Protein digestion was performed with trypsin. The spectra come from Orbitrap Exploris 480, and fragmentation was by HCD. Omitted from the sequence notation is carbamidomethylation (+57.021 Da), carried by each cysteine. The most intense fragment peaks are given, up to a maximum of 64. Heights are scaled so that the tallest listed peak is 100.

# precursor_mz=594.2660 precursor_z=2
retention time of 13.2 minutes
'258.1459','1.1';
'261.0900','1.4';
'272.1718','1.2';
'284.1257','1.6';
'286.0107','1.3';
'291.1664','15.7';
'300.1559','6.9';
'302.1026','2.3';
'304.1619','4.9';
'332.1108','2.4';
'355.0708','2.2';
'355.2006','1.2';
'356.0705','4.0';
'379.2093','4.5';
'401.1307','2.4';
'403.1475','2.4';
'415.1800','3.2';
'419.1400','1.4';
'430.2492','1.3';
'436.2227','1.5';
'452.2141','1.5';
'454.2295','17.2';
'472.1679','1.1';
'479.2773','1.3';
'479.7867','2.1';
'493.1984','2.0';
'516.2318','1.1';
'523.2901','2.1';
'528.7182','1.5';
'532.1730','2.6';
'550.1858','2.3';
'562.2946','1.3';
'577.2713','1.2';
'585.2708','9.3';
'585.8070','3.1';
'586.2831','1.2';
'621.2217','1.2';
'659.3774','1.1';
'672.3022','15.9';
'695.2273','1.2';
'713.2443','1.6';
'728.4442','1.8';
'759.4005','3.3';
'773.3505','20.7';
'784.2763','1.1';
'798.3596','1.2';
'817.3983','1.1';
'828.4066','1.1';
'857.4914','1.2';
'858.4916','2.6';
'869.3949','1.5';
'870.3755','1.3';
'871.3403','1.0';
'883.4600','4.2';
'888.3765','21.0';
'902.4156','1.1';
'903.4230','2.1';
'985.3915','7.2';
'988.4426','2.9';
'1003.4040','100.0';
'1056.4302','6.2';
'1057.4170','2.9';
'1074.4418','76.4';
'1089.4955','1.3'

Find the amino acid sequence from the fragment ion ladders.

Precursor m/z 594.2660, charge 2+, neutral mass 1186.517 Da.

Here is the y series, read from the C-terminus and starting from water plus a proton (19.018):
y? 291.1664: +272.1486 = a gap that this step does not resolve
y? 454.2295: +163.0631 = Y
y? 585.2708: +131.0413 = M
y? 672.3022: +87.0314 = S
y? 773.3505: +101.0483 = T
y? 888.3765: +115.0260 = D
y? 1003.4040: +115.0275 = D
y? 1074.4418: +71.0378 = A
From the last y ion up to MH+: 113.08 = L/I

Take a proton (1.007) as the start and read the b series from the N-terminus:
b? 300.1559: +299.1486 = a gap, perhaps L/I + W
b? 415.1800: +115.0241 = D
b? 516.2318: +101.0518 = T

These singly charged ions give only part of the sequence: LADDTSMY<gap 272.1486>. L = Leu or Ile.

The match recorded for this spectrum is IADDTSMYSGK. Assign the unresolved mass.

The gap of 272.1486 is SGK, calculated 272.148.
Calculated mass 1186.518 Da; observed 1186.517 Da.

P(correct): 99%
Peak assignments: 291.1664 -> y_3; 300.1559 -> b_3; 332.1108 -> DDT internal; 403.1475 -> ADDT internal; 415.1800 -> b_4; 419.1400 -> DDTS internal; 436.2227 -> y_4-H2O; 454.2295 -> y_4; 493.1984 -> y_9-H2O²⁺; 516.2318 -> b_5; 528.7182 -> y_10-H2O²⁺; 585.2708 -> y_5; 672.3022 -> y_6; 773.3505 -> y_7; 888.3765 -> y_8; 985.3915 -> y_9-H2O; 1003.4040 -> y_9; 1056.4302 -> y_10-H2O; 1057.4170 -> y_10-NH3; 1074.4418 -> y_10